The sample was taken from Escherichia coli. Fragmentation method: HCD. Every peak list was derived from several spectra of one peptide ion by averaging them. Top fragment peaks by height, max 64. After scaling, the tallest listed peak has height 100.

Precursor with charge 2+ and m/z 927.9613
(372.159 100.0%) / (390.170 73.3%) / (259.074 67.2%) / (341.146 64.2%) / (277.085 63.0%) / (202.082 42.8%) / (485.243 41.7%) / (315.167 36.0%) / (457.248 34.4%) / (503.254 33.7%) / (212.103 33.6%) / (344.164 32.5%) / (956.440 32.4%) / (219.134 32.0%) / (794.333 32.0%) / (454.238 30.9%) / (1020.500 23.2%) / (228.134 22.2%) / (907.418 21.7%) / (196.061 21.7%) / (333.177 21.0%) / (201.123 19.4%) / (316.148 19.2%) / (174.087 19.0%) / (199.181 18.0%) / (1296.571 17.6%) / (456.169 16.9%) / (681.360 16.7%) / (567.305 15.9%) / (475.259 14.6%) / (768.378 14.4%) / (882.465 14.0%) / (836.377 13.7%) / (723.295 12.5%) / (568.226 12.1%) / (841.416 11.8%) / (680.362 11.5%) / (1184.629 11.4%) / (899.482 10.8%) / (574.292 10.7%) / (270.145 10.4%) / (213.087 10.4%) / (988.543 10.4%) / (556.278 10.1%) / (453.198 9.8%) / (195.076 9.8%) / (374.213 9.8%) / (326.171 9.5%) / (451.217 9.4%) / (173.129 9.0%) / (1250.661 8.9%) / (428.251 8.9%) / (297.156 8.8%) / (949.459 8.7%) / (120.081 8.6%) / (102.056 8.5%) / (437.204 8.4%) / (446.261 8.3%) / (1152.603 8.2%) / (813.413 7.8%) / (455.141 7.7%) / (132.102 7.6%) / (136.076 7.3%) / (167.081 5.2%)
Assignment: E[-18.0106]M[+15.9949]LIADGIDPNELLNSL, 99%
PTMs: cyclisation to pyroglutamate on E1 and oxidation on M2; Theoretical neutral mass: 1853.9081 Da; Explained intensity: 51%; Organism: Escherichia coli
What each peak is: y1 at 132.102, y2 at 219.134, y3 at 333.177, y4 at 446.261, y8 at 899.482, b2 at 259.074, b3 at 372.159, b4 at 485.243, b5 at 556.278, b8 at 841.416, b9 at 956.440, b12 at 1296.571, y2-H2O at 201.123, y3-H2O at 315.167, y3-NH3 at 316.148, y4-H2O at 428.251, y8-NH3 at 882.465, b2-CH4SO at 195.076, a3 at 344.164, a4 at 457.248, a8 at 813.413, int IDP at 326.171, int PNE at 341.146, int M[+15.9949]LI at 374.213, int DPNE at 456.169, int PNELL at 567.305, int PNELLN at 681.360, immonium E at 102.056